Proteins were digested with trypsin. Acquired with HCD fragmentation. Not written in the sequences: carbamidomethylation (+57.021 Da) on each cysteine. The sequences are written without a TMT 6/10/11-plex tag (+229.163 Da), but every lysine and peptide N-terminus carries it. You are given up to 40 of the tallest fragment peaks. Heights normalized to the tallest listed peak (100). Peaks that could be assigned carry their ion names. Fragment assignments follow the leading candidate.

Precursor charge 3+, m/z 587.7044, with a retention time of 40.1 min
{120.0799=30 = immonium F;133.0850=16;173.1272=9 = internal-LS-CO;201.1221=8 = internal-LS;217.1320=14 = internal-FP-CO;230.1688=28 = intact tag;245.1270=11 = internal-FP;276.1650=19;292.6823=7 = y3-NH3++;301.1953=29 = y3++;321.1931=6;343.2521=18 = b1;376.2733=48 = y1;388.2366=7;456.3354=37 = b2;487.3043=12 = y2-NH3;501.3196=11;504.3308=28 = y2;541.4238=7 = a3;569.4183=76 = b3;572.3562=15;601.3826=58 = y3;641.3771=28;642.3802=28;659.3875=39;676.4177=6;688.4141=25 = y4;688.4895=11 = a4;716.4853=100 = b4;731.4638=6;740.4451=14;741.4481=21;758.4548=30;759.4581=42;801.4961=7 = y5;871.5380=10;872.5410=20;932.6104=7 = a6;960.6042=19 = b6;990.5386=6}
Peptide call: LLLFPFLSPQK (99%)
Formula: C82[13C]8H143N15[15N]2O18
Precursor error: -5.2 ppm
Intensity explained: 64%
Bonds covered: 9 of 10
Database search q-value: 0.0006